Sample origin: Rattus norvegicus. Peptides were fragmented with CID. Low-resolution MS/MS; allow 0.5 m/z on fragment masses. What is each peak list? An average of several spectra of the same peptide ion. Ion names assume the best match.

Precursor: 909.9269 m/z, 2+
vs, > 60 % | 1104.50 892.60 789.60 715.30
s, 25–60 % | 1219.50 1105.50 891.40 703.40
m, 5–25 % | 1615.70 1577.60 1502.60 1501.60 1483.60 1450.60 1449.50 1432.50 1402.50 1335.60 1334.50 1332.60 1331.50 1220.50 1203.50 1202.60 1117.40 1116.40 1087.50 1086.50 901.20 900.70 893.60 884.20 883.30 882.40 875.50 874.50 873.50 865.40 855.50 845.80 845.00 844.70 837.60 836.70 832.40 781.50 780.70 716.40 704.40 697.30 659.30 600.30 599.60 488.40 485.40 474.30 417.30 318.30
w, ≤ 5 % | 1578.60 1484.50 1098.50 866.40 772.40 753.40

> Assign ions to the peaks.
318.30 y3 | 417.30 y4 | 488.40 y5 | 703.40 y7 | 832.40 y8 | 1104.50 y11 | 1219.50 y12 | 1334.50 y13 | 1449.50 y14 | 1577.60 y15 | 789.60 y15^2 | 600.30 b5 | 715.30 b6 | 772.40 b7 | 1116.40 b10 | 1203.50 b11 | 1331.50 b12 | 1402.50 b13 | 1501.60 b14 | 1615.70 b15 | 1086.50 y11-H2O | 1087.50 y11-NH3 | 1202.60 y12-NH3 | 1432.50 y14-NH3 | 697.30 b6-H2O | 882.40 b8-H2O | 883.30 b8-NH3 | 1098.50 b10-H2O | 1483.60 b14-H2O | 485.40 b4 or b9-H2O^2 | 901.20 precursor-H2O^2 | 704.40 y7+i | 716.40 b6+i | 884.20 b8-NH3+i | 1105.50 y11+i | 1117.40 b10+i | 1220.50 y12+i | 1332.60 b12+i | 1335.60 y13+i | 1450.60 y14+i | 1484.50 b14-H2O+i | 1502.60 b14+i | 1578.60 y15+i

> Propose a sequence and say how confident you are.
IQKDDDGQSESQAVNGK - 99%